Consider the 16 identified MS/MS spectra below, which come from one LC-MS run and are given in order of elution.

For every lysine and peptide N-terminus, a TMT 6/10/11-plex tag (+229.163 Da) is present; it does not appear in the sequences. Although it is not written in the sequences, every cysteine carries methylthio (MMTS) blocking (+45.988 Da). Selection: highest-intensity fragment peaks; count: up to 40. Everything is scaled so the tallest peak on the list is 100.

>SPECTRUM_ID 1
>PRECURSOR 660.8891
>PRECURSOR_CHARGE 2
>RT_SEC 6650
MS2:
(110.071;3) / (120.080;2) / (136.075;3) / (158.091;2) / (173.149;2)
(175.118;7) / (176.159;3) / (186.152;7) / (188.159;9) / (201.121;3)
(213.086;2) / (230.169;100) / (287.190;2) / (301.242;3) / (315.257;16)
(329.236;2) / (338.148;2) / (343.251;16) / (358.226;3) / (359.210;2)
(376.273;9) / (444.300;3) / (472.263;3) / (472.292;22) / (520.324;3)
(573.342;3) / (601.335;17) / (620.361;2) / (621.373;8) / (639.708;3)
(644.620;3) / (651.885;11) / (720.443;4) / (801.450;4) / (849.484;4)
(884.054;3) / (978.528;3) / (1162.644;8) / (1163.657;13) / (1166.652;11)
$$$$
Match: LEEVTGSK
Conf.: high, 99%
Error: -5.0 ppm
Matched intensity: 68%
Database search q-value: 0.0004
Species: Rattus norvegicus
Order taken from the database: G6-S7
Fragment matches:
230.169,whole tag
472.292,b2
601.335,b3
343.251,b1
315.257,a1
651.885,p-18^2
376.273,y1
621.373,y4
720.443,y5
849.484,y6
801.450,b5
573.342,a3
520.324,y3
444.300,a2
978.528,y7

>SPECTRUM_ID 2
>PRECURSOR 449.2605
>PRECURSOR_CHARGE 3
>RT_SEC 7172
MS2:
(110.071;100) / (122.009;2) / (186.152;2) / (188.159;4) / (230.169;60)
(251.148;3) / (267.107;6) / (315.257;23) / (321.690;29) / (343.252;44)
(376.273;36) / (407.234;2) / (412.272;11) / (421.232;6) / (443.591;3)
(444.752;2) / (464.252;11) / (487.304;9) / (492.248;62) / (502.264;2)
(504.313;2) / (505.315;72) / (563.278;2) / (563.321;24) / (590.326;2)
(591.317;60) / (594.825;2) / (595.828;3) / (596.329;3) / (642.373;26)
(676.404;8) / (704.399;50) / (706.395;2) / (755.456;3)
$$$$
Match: LCVLHEK
Conf.: high, 99%
Error: -5.0 ppm
Matched intensity: 94%
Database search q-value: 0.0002
Order taken from the database: none
Fragment matches:
110.071,immonium H
505.315,y2
492.248,b2
591.317,b3
230.169,whole tag
704.399,b4
343.252,b1
376.273,y1
321.690,y3^2
642.373,y3
563.321,a3
315.257,a1
464.252,a2
487.304,y2-18
676.404,a4
421.232,b5^2
267.107,internal HE
755.456,y4
251.148,internal LH
502.264,y6^2

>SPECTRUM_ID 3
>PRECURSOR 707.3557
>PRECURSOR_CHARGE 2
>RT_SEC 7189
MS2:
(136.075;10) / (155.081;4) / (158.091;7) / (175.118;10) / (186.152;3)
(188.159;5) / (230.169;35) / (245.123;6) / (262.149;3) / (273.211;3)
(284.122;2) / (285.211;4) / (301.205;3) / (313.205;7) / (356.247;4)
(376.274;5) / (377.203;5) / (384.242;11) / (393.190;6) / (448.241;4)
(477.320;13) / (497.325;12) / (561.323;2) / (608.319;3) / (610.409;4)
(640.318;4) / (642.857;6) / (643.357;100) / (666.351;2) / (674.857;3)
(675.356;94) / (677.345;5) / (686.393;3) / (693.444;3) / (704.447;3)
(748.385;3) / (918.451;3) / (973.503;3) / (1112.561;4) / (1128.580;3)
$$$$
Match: M[Oxidation]ALLM[Oxidation]AEMSR
Conf.: fairly high, 90%
Error: -4.3 ppm
Matched intensity: 49%
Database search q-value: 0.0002
Order taken from the database: L4-E7
Fragment matches:
675.356,p-64^2
230.169,whole tag
497.325,b3-64
384.242,b2-64
175.118,y1
158.091,y1-17
393.190,y3
245.123,y2-17
377.203,b1
448.241,b2
610.409,b4-64
973.503,y9-64
262.149,y2
561.323,b3

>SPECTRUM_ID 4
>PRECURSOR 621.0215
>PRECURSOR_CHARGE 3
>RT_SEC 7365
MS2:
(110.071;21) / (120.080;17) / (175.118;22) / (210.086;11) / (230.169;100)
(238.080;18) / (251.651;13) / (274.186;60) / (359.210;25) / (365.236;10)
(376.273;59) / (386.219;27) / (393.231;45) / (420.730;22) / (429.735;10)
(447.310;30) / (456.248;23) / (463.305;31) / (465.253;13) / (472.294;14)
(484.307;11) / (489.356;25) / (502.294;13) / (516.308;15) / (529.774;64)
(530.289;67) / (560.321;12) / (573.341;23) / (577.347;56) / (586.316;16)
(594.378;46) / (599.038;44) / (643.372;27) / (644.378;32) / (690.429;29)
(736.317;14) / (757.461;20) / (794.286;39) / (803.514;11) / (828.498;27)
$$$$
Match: YHLQSAELLNSK
Conf.: high, 99%
Error: -4.5 ppm
Matched intensity: 56%
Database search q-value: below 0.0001
Species: Rattus norvegicus
Order taken from the database: none
Fragment matches:
230.169,whole tag
530.289,b2
529.774,b7^2
376.273,y1
577.347,y3
393.231,b1
463.305,y2
690.429,y4
643.372,b3
386.219,b4^2
456.248,b6-18^2
420.730,b5-18^2
110.071,immonium H
586.316,b8^2
465.253,b6^2
502.294,y7^2
560.321,y3-17
803.514,y5
429.735,b5^2
365.236,a1

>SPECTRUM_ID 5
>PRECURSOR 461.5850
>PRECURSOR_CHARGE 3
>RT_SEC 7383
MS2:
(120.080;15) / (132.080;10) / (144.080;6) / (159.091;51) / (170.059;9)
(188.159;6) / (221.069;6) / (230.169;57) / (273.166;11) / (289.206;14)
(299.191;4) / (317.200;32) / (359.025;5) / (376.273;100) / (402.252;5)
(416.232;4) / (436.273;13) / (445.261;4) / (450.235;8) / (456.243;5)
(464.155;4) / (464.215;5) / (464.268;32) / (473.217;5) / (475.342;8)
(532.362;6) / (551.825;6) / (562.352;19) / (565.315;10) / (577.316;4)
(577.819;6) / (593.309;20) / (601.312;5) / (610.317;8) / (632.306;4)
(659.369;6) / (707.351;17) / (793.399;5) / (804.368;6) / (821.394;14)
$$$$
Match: SFENNWK
Conf.: high, 99%
Error: -4.6 ppm
Matched intensity: 76%
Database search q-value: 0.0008
Order taken from the database: none
Fragment matches:
376.273,y1
230.169,whole tag
159.091,immonium W
317.200,b1
464.268,b2
593.309,b3
562.352,y2
707.351,b4
120.080,immonium F
821.394,b5
289.206,a1
436.273,a2
273.166,y2-17^2
565.315,a3
804.368,b5-17
659.369,y3-17
793.399,a5

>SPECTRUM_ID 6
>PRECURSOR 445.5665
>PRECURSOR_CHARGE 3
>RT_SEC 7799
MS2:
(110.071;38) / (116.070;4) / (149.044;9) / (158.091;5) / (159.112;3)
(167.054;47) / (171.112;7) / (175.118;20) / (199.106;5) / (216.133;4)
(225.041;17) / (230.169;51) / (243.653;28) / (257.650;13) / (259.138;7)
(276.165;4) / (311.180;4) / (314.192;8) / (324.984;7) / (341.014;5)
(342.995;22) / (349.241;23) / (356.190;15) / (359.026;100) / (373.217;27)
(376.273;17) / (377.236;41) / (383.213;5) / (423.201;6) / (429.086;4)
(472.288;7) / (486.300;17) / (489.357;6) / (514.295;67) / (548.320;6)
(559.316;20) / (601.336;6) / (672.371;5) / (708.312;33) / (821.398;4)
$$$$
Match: FHLCSVPTR
Conf.: high, 99%
Error: -4.6 ppm
Matched intensity: 58%
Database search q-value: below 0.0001
Order taken from the database: none
Fragment matches:
514.295,b2
230.169,whole tag
377.236,b1
110.071,immonium H
708.312,y6
373.217,y3
349.241,a1
175.118,y1
559.316,y5
486.300,a2
356.190,y3-17
257.650,b2^2
314.192,b3^2
259.138,y2-17
472.288,y4
171.112,internal PT-28
423.201,b5-18^2
199.106,internal PT
158.091,y1-17
276.165,y2
821.398,y7

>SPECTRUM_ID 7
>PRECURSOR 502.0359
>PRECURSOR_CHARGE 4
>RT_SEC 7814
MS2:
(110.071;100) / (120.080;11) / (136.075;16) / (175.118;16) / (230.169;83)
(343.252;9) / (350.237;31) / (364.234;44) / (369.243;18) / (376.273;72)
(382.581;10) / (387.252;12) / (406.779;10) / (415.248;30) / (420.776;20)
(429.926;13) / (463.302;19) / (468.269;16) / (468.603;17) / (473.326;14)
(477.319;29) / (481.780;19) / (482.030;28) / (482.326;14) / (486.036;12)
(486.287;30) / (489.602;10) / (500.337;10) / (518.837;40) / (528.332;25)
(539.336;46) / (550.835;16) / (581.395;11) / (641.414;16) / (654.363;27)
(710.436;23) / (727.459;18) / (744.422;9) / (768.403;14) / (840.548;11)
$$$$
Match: RLVELLM[Oxidation]HNDYK
Conf.: high, 99%
Error: -4.3 ppm
Matched intensity: 58%
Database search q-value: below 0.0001
Order taken from the database: R1-E4
Fragment matches:
110.071,immonium H
230.169,whole tag
376.273,y1
539.336,y2
364.234,b4^2
477.319,b6^2
654.363,y3
710.436,b4-17
420.776,b5^2
727.459,b4
550.835,b7^2
136.075,immonium Y
768.403,y4
482.326,b2-17
486.036,p-64^4
840.548,b5
581.395,b3-17
489.602,b10^3

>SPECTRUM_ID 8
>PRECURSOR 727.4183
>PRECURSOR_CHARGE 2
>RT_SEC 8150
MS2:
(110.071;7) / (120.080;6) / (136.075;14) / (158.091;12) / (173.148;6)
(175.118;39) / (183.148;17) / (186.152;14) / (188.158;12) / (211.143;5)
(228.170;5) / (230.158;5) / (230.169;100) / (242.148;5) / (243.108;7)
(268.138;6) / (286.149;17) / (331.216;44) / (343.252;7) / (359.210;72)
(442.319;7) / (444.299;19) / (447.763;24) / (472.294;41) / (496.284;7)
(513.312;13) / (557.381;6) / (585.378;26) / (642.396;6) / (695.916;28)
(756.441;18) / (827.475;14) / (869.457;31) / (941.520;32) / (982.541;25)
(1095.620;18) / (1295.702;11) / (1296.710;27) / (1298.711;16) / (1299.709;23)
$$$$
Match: ELLGGGANPLQR
Conf.: high, 99%
Error: -2.1 ppm
Matched intensity: 72%
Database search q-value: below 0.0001
Order taken from the database: P9-Q11
Fragment matches:
230.169,whole tag
359.210,b1
331.216,a1
472.294,b2
175.118,y1
941.520,b8
869.457,y9
585.378,b3
982.541,y10
444.299,a2
1095.620,y11
756.441,b6
286.149,y2-17
183.148,internal PL-28
827.475,b7
513.312,y4
158.091,y1-17
243.108,internal GAN
496.284,y4-17
642.396,b4
557.381,a3
211.143,internal PL
242.148,internal LQ

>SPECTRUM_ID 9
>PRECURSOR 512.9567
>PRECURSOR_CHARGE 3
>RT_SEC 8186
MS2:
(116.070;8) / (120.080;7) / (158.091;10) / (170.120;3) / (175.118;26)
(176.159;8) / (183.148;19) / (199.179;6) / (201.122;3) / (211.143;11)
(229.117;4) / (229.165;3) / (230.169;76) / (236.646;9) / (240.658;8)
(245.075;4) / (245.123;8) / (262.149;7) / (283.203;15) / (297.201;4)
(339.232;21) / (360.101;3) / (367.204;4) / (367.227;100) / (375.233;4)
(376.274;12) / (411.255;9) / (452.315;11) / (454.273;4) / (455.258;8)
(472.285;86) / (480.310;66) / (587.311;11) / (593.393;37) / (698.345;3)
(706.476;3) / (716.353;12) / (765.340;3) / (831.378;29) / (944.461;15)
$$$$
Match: HLLLDEDPLSR
Conf.: high, 99%
Error: -1.8 ppm
Matched intensity: 90%
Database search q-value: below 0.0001
Species: Rattus norvegicus
Order taken from the database: none
Fragment matches:
367.227,b1
472.285,y4
230.169,whole tag
480.310,b2
593.393,b3
831.378,y7
175.118,y1
339.232,a1
183.148,internal PL-28
944.461,y8
716.353,y6
452.315,a2
587.311,y5
211.143,internal PL
158.091,y1-17
236.646,y4^2
411.255,b5^2
240.658,b2^2
245.123,y2-17
455.258,y4-17
262.149,y2
375.233,y3
245.075,internal DE
454.273,y4-18
229.117,internal LD
297.201,b3^2
201.122,internal LS
360.101,internal DED
698.345,y6-18
706.476,b4

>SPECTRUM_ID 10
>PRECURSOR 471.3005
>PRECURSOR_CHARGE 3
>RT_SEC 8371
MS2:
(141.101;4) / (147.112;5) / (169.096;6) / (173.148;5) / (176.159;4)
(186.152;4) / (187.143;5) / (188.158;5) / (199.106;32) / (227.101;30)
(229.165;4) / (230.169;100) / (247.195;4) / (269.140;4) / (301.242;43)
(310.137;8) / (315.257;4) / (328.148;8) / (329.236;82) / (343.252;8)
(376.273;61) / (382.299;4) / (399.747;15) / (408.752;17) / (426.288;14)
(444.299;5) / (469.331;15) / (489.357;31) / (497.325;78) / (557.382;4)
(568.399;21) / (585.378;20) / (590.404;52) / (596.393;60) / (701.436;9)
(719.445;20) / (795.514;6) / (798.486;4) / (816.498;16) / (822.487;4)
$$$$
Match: VPAVPETLK
Conf.: high, 99%
Error: -3.9 ppm
Matched intensity: 89%
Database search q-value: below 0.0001
Order taken from the database: none
Fragment matches:
230.169,whole tag
329.236,b1
497.325,b3
376.273,y1
596.393,b4
590.404,y3
301.242,a1
199.106,internal PE-28
489.357,y2
227.101,internal PE
568.399,a4
719.445,y4
408.752,y5^2
816.498,y5
469.331,a3
399.747,y5-18^2
426.288,b2
701.436,y4-18
328.148,internal PET
310.137,internal PET-18
169.096,internal PA
141.101,internal PA-28
822.487,b6
798.486,y5-18

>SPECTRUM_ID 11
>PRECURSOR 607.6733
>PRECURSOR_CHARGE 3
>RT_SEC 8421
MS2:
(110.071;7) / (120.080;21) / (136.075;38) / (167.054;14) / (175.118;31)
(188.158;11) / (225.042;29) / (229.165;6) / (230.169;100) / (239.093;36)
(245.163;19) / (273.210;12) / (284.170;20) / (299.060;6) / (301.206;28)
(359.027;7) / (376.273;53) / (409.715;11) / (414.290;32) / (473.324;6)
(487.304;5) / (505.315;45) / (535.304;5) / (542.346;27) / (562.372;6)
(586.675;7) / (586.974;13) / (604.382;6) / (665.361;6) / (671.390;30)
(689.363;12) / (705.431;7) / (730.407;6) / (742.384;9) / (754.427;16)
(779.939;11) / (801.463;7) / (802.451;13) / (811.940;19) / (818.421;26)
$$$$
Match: ALQEM[Oxidation]LANTVEK
Conf.: high, 99%
Error: -7.6 ppm
Matched intensity: 53%
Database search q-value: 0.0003
Order taken from the database: L6-N8
Fragment matches:
230.169,whole tag
376.273,y1
505.315,y2
414.290,b2
671.390,b4
301.206,b1
542.346,b3
818.421,b5
754.427,b5-64
802.451,y5-17
273.210,a1
801.463,y5-18
705.431,y4
604.382,y3
487.304,y2-18

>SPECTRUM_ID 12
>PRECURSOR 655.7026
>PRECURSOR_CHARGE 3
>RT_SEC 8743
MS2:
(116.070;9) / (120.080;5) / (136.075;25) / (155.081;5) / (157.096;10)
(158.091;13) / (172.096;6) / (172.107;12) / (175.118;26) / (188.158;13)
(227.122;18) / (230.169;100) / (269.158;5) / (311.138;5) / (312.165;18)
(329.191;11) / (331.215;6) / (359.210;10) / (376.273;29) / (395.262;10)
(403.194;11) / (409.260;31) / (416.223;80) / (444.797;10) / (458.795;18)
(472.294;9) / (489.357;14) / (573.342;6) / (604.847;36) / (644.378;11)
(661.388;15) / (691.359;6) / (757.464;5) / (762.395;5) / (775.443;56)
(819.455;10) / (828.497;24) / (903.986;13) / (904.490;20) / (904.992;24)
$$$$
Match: TKEVYELLDSPGR
Conf.: high, 99%
Error: -6.3 ppm
Matched intensity: 59%
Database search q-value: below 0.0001
Species: Rattus norvegicus
Order taken from the database: K2-E3, Y5-E6, L8-D9, P11-G12
Fragment matches:
230.169,whole tag
416.223,y4
775.443,b9^2
604.847,b6^2
409.260,b3^2
175.118,y1
136.075,immonium Y
458.795,b4^2
312.165,y3-17
661.388,b7^2
158.091,y1-17
329.191,y3
331.215,b1
155.081,internal PG

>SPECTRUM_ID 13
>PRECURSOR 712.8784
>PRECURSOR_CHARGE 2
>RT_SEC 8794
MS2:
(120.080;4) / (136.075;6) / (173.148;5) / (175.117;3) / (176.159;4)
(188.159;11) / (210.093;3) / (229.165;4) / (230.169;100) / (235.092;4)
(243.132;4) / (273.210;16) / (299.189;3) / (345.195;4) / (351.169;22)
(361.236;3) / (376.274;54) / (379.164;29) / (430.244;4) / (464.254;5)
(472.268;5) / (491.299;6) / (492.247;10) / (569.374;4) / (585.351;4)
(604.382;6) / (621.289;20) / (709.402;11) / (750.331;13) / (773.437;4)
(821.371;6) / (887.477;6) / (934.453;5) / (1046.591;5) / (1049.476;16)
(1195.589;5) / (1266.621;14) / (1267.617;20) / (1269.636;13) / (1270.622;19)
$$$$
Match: CIEEAIDK
Conf.: high, 99%
Error: -2.4 ppm
Matched intensity: 63%
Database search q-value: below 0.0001
Order taken from the database: none
Fragment matches:
230.169,whole tag
376.274,y1
379.164,b1
351.169,a1
621.289,b3
1049.476,b7
750.331,b4
492.247,b2
491.299,y2
821.371,b5
604.382,y3
1046.591,y7
464.254,a2
934.453,b6
243.132,internal IE

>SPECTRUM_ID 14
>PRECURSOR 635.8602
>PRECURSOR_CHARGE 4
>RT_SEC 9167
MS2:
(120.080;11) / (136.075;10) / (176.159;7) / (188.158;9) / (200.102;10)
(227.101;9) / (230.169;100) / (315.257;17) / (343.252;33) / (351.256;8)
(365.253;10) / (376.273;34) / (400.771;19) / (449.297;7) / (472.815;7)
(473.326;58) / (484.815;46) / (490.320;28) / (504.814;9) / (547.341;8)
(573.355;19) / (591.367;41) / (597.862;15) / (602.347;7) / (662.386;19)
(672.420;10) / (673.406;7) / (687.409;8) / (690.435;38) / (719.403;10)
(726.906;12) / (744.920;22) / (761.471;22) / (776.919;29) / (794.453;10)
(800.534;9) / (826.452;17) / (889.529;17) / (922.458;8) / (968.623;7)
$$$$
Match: IFTVAQVDDNSIQM[Oxidation]KK
Conf.: high, 99%
Error: -6.7 ppm
Matched intensity: 64%
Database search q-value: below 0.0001
Order taken from the database: D9-I12, Q13-K15
Fragment matches:
230.169,whole tag
591.367,b3
690.435,b4
376.273,y1
343.252,b1
776.919,y9^2
490.320,b2
744.920,y9-64^2
761.471,b5
573.355,b3-18
889.529,b6
826.452,y10^2
315.257,a1
120.080,immonium F
794.453,y10-64^2
200.102,internal AQ
719.403,y8^2
672.420,b4-18
504.814,y4^2
687.409,y8-64^2
472.815,y4-64^2

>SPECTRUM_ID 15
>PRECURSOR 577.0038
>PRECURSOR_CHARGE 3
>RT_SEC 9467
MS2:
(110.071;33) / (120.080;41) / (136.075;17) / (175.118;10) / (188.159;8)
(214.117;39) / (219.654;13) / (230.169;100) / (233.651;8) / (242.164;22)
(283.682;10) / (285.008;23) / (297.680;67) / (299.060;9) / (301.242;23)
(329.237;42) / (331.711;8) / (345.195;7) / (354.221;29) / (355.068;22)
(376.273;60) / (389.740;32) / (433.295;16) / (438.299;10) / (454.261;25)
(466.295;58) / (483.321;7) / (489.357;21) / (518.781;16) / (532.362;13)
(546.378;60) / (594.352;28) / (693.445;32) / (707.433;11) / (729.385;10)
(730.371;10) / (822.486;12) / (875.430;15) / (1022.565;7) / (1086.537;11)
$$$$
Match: VHQLAEEFGLK
Conf.: high, 99%
Error: -4.6 ppm
Matched intensity: 73%
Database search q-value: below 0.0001
Species: Rattus norvegicus
Order taken from the database: none
Fragment matches:
230.169,whole tag
297.680,b3^2
546.378,y3
376.273,y1
466.295,b2
329.237,b1
120.080,immonium F
110.071,immonium H
389.740,b5^2
693.445,y4
354.221,b4^2
594.352,b3
454.261,b6^2
301.242,a1
489.357,y2
518.781,b7^2
822.486,y5
707.433,b4
438.299,a2
233.651,b2^2
1022.565,y7

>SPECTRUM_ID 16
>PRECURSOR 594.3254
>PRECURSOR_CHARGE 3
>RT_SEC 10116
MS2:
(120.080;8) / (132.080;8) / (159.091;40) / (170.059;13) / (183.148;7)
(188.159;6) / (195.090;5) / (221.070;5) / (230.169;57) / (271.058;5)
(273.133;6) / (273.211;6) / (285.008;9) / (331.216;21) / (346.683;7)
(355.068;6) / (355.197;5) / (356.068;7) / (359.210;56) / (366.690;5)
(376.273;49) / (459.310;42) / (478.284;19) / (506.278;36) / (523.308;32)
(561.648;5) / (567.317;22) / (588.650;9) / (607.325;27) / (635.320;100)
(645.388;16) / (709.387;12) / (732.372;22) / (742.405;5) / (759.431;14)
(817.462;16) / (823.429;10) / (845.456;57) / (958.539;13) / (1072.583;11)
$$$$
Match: EFEPLLNWM[Oxidation]K
Conf.: high, 99%
Error: -5.1 ppm
Matched intensity: 85%
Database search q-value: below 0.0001
Order taken from the database: none
Fragment matches:
635.320,b3
845.456,b5
230.169,whole tag
359.210,b1
376.273,y1
459.310,y2-64
159.091,immonium W
506.278,b2
523.308,y2
607.325,a3
732.372,b4
331.216,a1
478.284,a2
817.462,a5
645.388,y3-64
759.431,y4-64
958.539,b6
709.387,y3
1072.583,b7
823.429,y4
588.650,p-17^3
120.080,immonium F
346.683,y3-17^2
355.197,y3^2

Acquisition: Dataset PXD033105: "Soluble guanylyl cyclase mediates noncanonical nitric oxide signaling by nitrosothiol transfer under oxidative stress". Organisms in this study: Mus musculus and Rattus norvegicus. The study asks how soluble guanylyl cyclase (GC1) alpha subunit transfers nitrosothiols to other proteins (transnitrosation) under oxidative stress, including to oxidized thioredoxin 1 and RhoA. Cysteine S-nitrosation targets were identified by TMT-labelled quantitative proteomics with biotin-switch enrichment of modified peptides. The proteins underwent trypsin digestion. Which instrument? Q Exactive HF.